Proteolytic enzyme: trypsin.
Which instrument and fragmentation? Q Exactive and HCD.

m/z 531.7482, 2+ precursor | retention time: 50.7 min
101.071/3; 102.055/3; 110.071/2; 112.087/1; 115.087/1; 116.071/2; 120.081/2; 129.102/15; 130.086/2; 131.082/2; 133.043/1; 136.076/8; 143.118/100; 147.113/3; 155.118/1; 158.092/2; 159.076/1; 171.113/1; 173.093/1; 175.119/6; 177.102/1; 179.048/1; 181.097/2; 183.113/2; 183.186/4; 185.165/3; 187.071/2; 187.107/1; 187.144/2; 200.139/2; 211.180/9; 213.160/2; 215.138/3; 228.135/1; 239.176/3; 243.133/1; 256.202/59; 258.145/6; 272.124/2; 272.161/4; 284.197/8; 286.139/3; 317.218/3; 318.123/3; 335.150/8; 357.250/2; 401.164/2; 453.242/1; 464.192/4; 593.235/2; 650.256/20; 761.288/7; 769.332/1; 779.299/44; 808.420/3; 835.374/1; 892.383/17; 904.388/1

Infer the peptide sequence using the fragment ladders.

From precursor m/z 531.7482 and charge 2+, the neutral mass comes to 1061.482 Da.

y ions read from the C-terminal end; the starting point is water plus a proton (19.018):
y1 175.119: +156.101 = R
y2 335.150: +160.031 = C(+57.02)
y3 464.192: +129.042 = E
y4 593.235: +129.043 = E
y5 650.256: +57.021 = G
y6 779.299: +129.043 = E
y7 892.383: +113.084 = L/I
Beyond the last y ion, up to the whole peptide (MH+): 170.11 = L/I with the terminal +57.02

We read the b series from the N-terminus, starting from a proton (1.007):
b1 171.113: +170.106 = L/I with the terminal +57.02
b2 284.197: +113.084 = L/I

Answer: the peptide is (+57.02)-LLEGEEC(+57.02)R, with calculated mass 1061.481 Da. The steps do not tell L from I, so the letters chosen there are not shown by the ladders.

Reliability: probable
Peak labels: 102.055 [imm(E)], 112.087 [imm(R-NH3)], 133.043 [imm(C(cam))], 143.118 [a1], 158.092 [y1-NH3], 159.076 [EG-CO internal], 171.113 [b1], 175.119 [y1], 187.071 [EG internal], 215.138 [LE-CO internal], 243.133 [LE internal], 256.202 [a2], 284.197 [b2], 318.123 [y2-NH3], 335.150 [y2], 464.192 [y3], 593.235 [y4], 650.256 [y5], 761.288 [y6-H2O], 779.299 [y6], 892.383 [y7]